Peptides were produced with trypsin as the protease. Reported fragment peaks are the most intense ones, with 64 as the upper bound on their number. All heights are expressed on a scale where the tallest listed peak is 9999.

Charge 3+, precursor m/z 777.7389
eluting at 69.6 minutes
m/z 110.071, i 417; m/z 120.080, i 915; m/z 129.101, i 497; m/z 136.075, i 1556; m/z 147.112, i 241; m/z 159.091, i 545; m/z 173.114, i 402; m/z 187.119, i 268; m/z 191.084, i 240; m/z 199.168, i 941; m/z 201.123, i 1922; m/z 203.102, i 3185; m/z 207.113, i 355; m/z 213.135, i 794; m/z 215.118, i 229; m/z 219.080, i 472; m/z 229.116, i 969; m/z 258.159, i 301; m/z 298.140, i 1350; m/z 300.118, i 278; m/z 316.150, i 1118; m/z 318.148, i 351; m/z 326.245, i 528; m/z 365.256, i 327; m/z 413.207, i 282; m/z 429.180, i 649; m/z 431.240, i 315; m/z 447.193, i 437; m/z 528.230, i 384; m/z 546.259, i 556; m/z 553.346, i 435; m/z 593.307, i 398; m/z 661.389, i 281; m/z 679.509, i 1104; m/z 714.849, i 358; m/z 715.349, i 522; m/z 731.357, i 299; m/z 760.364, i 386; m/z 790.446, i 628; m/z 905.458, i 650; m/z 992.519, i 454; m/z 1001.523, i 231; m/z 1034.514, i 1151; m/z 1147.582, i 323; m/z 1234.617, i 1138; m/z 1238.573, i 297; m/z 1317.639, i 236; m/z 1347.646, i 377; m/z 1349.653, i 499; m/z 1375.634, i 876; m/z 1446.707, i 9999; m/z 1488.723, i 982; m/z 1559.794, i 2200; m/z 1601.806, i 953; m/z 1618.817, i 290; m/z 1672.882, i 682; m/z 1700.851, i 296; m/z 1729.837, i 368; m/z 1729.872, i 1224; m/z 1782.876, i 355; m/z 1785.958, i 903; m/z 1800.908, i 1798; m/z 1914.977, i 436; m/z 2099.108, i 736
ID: DLSMVILLPDSIEDESTGLRK
Estimated probability: 0.99
Other candidates: none in contention
Mods: none
Chemical formula: C100H171N25O36S
Intensity explained: 55%
Neutral mass: 2330.195 Da
Identified fragments: y1-H2O (129.101), y1 (147.112), internal-SM-CO (191.084), a2 (201.123), internal-SM (219.080), b2 (229.116), b3-H2O (298.140), internal-PDS (300.118), b3 (316.150), internal-SMV (318.148), internal-VIL (326.245), b4-H2O (429.180), b4 (447.193), b5 (546.259), y6 (661.389), y13-H2O++ (714.849), y13-NH3++ (715.349), y7 (790.446), y8 (905.458), y9 (1034.514), y10 (1147.582), y11 (1234.617), y12 (1349.653), y13 (1446.707), y14 (1559.794), y15 (1672.882), y16 (1785.958)